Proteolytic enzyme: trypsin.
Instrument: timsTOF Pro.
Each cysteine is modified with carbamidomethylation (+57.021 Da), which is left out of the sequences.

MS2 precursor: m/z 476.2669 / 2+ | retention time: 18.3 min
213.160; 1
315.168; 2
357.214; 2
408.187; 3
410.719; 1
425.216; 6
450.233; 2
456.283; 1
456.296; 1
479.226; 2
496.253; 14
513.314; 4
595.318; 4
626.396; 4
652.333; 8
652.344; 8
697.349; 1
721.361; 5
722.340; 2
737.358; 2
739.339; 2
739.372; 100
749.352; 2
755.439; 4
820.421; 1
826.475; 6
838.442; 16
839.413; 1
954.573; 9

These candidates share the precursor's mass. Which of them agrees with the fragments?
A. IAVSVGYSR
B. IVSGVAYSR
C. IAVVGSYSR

B: IVSGVAYSR. b and y ions that find a matching peak: 2 for A, 9 for B and 2 for C.

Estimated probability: 0.99
Ion assignments: y7 at 739.372, y8 at 838.442, y4 at 496.253, y6 at 652.344, y3 at 425.216, y7-H2O at 721.361, y5 at 595.318, y3-NH3 at 408.187, b4 at 357.214, y4-NH3 at 479.226, int SGVA at 315.168, y8-H2O^2+ at 410.719, b2 at 213.160, b5 at 456.283